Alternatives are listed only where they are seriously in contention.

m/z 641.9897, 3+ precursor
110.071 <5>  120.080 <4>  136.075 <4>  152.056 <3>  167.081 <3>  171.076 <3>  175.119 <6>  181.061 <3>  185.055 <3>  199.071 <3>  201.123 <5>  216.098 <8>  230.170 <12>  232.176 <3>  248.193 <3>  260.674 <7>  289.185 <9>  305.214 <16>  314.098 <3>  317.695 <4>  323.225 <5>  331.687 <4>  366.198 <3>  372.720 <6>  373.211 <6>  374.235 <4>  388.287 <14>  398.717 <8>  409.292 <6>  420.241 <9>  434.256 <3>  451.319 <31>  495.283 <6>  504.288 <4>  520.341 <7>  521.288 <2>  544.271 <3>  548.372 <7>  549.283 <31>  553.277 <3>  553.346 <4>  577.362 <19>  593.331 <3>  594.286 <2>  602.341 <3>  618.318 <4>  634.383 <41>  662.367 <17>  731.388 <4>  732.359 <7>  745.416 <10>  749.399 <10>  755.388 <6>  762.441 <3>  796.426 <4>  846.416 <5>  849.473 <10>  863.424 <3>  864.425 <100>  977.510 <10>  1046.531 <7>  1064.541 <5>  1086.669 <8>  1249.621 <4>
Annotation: y1 451.32, y2 618.32, y4 732.36, b1 420.24, b2 549.28, b3 662.37, b4 749.40, b5 864.43, b6 977.51, b7 1064.54, b9 1249.62, y2-H3PO4 520.34, y2-H3PO4++ 260.67, y3-H3PO4 577.36, y3-H3PO4++ 289.19, y4-H3PO4++ 317.70, y5-H3PO4 762.44, y6-H3PO4 849.47, b4-H2O 731.39, b5-H2O 846.42, b7-H2O 1046.53, a2 521.29, LS internal 201.12, SQ internal 216.10, cleaved tag 305.21
Sequences that fit:
* (tmtpro)-DELSDISQGGS(ph)K(tmtpro), confident, 99%
Theoretical neutral mass: 1922.9483 Da | Mass error: -0.6 ppm | Explained intensity: 60% | Bonds covered: 11 of 11 | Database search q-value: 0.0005 | Protein: C-Jun-amino-terminal kinase-interacting protein 4 (Spag9, Q58A65) | Taxon: Mus musculus | Measured neutral mass: 1922.947 Da | Stretches of unproven order: none

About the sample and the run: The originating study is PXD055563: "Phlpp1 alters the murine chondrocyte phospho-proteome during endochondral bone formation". Source organism: Mus musculus. Sample conditions: material: chondrocytes; extract: phosphopeptide enriched (Fe-NTA); fraction: 12. Proteolysis: trypsin. Instrument of acquisition: Orbitrap Fusion Lumos.